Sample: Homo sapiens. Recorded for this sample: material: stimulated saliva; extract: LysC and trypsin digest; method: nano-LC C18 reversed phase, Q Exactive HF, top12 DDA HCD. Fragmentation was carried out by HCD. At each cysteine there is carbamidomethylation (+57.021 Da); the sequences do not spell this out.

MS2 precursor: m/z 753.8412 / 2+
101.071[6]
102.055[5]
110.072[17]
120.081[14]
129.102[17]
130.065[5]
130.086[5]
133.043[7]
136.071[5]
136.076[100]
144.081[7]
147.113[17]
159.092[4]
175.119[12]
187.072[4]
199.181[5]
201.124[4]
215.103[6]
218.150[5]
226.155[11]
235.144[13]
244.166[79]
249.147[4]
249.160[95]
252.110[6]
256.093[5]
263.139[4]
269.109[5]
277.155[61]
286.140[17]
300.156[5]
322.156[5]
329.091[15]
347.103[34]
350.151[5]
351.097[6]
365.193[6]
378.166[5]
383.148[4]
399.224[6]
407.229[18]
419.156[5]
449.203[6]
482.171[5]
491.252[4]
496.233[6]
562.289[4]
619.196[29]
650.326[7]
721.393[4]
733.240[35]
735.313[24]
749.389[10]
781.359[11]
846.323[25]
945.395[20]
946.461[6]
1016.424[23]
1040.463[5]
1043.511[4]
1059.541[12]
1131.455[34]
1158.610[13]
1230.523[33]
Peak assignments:
351.097 → y3
619.196 → y5
733.240 → y6
846.323 → y7
945.395 → y8
1016.424 → y9
1131.455 → y10
1230.523 → y11
277.155 → b2
491.252 → b4
562.289 → b5
249.160 → a2
187.072 → int. DA
215.103 → int. VD
235.144 → int. YV-CO
252.110 → int. NH
263.139 → int. YV
269.109 → int. HM
286.140 → int. VDA
365.193 → int. INH
378.166 → int. YVD
383.148 → int. NHM
399.224 → int. DAVI
449.203 → int. YVDA
496.233 → int. INHM
110.072 → immonium H
133.043 → immonium C(cam)
136.076 → immonium Y
Sequence: IYVDAVINHMCGN[+0.9840]
Reliability: very high, 99%
Modified residues: deamidation on N13
Calculated monoisotopic mass: 1505.6643 Da
Bonds covered: 8 of 12